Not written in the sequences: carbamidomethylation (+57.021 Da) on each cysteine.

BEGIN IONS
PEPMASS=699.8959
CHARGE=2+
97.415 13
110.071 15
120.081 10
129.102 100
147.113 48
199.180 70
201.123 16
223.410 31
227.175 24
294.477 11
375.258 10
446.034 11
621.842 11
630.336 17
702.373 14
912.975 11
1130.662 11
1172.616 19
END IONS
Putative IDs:
1. LIEEVIQDAQLK	high
Mods: none
Molecular formula: C62H107N15O21
Error: +0.5 ppm
Share of listed intensity explained: 62%
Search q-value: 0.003
From protein: histidine kinase (NVIE_001040, A0A060HFY7)
Protein positions: 446-457
Identified fragments: 129.102 y1-H2O, 147.113 y1, 199.180 a2, 227.175 b2, 702.373 y6, 1172.616 y10

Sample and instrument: The sample was sourced from Nitrososphaera viennensis EN76. Sample conditions: strain: EN76; material: cells; treatment: copper limitation (TETA chelator); time: 13 days; extract: TRIzol protein extract. Digestion: trypsin. Analysis was carried out on Q Exactive Plus. Where isotope peaks gave a fragment's charge, it was converted to its singly charged m/z.